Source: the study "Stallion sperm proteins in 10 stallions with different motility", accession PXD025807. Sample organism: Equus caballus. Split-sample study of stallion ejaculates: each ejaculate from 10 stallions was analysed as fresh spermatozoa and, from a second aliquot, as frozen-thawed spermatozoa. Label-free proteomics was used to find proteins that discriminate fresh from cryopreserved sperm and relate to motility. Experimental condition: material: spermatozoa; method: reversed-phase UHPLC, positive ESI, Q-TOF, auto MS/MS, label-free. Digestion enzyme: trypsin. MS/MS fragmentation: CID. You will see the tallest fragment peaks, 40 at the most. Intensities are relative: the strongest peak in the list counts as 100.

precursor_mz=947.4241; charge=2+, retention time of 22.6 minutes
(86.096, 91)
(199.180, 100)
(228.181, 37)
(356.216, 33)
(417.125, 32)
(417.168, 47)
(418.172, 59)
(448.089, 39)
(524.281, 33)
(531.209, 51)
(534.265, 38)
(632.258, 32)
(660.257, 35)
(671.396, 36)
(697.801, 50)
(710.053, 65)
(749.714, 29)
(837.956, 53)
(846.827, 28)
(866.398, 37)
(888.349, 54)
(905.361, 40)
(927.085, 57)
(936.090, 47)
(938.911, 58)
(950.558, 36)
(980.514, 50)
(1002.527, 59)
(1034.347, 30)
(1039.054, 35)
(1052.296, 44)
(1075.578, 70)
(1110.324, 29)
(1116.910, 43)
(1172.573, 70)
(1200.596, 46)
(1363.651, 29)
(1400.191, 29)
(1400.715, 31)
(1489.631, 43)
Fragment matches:
y4: 534.265
b5: 417.168
b7 +DQ: 660.257
y15-H2O(2+): 866.398
precursor-NH3(2+): 938.911
imm(L/I): 86.096
Rank 1: GSGQSDQQLDC[Carbamidomethyl]ALDLMR - low
Precursor neutral mass: 1892.834 Da